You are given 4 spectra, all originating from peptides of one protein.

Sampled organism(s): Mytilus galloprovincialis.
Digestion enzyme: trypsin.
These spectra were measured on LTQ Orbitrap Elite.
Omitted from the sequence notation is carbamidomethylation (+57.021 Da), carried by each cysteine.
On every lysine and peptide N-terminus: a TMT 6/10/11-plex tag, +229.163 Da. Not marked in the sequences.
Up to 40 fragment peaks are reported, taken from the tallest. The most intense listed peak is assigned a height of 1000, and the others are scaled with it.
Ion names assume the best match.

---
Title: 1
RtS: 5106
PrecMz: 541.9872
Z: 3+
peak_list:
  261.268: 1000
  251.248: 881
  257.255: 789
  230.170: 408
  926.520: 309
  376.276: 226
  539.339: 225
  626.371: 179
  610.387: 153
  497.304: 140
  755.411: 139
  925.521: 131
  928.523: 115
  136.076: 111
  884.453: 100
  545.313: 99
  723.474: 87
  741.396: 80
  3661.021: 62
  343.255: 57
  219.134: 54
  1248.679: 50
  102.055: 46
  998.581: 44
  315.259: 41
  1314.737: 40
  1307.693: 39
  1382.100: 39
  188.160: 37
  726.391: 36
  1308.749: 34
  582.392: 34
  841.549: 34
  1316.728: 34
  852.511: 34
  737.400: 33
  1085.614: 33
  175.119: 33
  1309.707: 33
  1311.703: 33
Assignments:
102.055,immonium E
136.076,immonium Y
230.170,whole tag
376.276,y1+
497.304,b2-NH3+
539.339,y2+
610.387,b3-NH3+
626.371,y3+
723.474,b4-NH3+
737.400,y4-H2O+
755.411,y4+
852.511,b5-NH3+
884.453,y5+
998.581,b6+
1085.614,b7+
1248.679,b8+
Proposed sequence: RQLLEESYK (99%)

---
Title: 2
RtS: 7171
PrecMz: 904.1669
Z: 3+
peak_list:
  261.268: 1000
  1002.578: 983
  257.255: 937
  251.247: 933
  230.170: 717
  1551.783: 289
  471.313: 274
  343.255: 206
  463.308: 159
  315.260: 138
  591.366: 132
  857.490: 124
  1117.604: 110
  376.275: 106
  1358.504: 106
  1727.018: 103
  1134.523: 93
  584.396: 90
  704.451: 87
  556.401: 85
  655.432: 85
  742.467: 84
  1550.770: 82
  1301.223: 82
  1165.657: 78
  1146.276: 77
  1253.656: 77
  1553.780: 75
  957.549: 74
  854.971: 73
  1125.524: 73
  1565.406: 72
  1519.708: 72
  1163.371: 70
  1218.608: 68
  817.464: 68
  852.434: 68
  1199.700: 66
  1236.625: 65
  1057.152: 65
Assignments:
230.170,whole tag
315.260,a1+
343.255,b1+
376.275,y1+
463.308,y2+
471.313,b2+
556.401,a3+
584.396,b3+
591.366,y3+
655.432,b4+
704.451,y4+
742.467,b5+
857.490,b6+
1002.578,y7+
1117.604,y8+
1236.625,b9+
Proposed sequence: LQIASDESYKDPSNIQSK (99%)

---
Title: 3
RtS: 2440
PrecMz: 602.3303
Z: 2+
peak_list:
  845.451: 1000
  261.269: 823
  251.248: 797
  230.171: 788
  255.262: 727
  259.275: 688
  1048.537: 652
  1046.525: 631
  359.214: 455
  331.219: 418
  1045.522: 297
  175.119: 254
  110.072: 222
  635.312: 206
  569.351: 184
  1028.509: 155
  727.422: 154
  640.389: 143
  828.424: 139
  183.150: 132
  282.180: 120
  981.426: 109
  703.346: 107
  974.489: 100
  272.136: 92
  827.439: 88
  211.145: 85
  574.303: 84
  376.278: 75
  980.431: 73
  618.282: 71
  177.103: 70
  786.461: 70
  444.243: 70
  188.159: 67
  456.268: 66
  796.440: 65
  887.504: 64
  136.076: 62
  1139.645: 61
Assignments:
175.119,y1+
230.171,whole tag
272.136,y2-NH3+
282.180,internal PIA
331.219,a1+
359.214,b1+
456.268,b2+
569.351,b3+
618.282,y6-NH3+
635.312,y6+
640.389,b4+
727.422,b5+
796.440,b6-H2O+
827.439,y8-H2O+
828.424,y8-NH3+
845.451,y8+
Proposed sequence: EPIASSTNR (99%)

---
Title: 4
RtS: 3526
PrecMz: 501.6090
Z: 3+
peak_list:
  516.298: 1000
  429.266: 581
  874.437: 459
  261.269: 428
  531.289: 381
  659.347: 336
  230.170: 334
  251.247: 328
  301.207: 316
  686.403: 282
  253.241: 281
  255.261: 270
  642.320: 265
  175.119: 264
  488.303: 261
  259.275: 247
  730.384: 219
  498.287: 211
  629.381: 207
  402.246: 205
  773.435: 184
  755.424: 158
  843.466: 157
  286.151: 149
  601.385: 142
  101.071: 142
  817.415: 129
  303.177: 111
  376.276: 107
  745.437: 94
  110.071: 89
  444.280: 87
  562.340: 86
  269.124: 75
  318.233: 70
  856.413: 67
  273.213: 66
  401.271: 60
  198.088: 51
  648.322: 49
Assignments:
101.071,immonium Q
175.119,y1+
230.170,whole tag
273.213,a1+
286.151,y2-NH3+
301.207,b1+
303.177,y2+
401.271,a2+
402.246,y3+
429.266,b2+
488.303,a3+
498.287,b3-H2O+
516.298,b3+
531.289,y4+
601.385,a4+
629.381,b4+
642.320,y5-NH3+
659.347,y5+
686.403,b5+
730.384,y6+
745.437,a6+
755.424,b6-H2O+
773.435,b6+
817.415,y7+
874.437,y8+
Proposed sequence: AQSLGSAQEVQR (99%)

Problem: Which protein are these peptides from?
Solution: Spectrin alpha (MGAL_10B045158, A0A8B6D810).